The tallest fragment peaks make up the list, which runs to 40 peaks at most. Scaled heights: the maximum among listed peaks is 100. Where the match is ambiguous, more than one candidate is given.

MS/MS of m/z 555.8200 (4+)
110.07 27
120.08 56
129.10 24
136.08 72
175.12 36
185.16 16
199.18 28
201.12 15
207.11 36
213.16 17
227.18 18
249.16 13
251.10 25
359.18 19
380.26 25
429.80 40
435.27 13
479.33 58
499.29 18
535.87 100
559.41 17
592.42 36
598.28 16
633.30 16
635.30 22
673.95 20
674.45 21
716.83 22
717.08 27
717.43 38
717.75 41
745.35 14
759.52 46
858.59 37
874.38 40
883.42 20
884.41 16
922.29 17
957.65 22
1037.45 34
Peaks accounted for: 175.12 is y(1), 559.41 is y(4), 759.52 is y(6), 380.26 is y(6)++, 858.59 is y(7), 429.80 is y(7)++, 957.65 is y(8), 479.33 is y(8)++, 535.87 is y(9)++, 592.42 is y(10)++, 673.95 is y(11)++, 717.08 is y(18)+++, 598.28 is b(6), 745.35 is b(7), 874.38 is b(8), 1037.45 is b(9), 185.16 is int LV-CO, 199.18 is int LL-CO, 201.12 is int SL, 213.16 is int LV, 227.18 is int LL, 110.07 is H immonium, 120.08 is F immonium, 136.08 is Y immonium, 674.45 is y(11)++ isotope
Top candidate: AGGQHFFEYLLVVSLKKKR (99%)
Molecular formula: C105H166N28O25; Monoisotopic mass: 2219.2579 Da; Share of listed intensity explained: 71%; Taxon: Homo sapiens; Observed mass: 2219.251 Da; Residues the ladder does not order: G2-F6, S14-L15

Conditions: In terms of species, the sample is from Homo sapiens. MS/MS fragmentation: HCD.